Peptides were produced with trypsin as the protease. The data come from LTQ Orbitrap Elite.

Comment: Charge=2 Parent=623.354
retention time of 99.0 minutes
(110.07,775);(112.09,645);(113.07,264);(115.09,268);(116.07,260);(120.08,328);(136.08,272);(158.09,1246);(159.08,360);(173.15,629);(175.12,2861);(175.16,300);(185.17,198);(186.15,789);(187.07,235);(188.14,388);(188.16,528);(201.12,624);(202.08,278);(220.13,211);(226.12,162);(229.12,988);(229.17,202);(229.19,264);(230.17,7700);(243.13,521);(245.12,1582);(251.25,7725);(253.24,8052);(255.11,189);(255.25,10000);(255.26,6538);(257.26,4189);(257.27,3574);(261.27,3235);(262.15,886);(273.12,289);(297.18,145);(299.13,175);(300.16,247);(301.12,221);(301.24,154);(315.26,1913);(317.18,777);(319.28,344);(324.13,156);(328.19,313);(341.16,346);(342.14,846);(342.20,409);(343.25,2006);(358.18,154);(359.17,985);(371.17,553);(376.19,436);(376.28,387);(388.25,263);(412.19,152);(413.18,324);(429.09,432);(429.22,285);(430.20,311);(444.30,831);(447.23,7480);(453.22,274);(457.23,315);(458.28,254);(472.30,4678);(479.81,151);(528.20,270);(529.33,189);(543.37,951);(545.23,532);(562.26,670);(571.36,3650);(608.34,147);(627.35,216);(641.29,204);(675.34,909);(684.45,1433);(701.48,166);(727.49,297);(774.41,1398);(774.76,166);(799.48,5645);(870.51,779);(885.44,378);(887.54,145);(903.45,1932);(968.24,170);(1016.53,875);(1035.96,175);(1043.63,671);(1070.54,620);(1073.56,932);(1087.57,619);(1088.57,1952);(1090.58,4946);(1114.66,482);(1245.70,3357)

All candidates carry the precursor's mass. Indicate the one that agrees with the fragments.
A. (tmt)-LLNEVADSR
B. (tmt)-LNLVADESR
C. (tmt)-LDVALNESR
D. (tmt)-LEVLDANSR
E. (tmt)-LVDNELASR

(tmt)-LEVLDANSR, listed as D.

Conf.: 99%
Peaks accounted for: 112.09 = immonium R-NH3; 158.09 = y1-NH3; 175.12 = y1; 230.17 = intact tag; 245.12 = y2-NH3; 262.15 = y2; 273.12 = y5-NH3 2+; 300.16 = int(LDA); 301.12 = int(DAN); 315.26 = a1; 328.19 = int(VLD); 342.20 = int(EVL); 343.25 = b1; 358.18 = y3-H2O; 359.17 = y3-NH3; 376.19 = y3; 429.22 = y4-H2O; 430.20 = y4-NH3; 444.30 = a2; 447.23 = y4; 457.23 = int(EVLD); 472.30 = b2; 543.37 = a3; 545.23 = y5-NH3; 562.26 = y5; 571.36 = b3; 675.34 = y6; 684.45 = b4; 774.41 = y7; 799.48 = b5; 870.51 = b6; 885.44 = y8-H2O; 903.45 = y8; 1245.70 = prec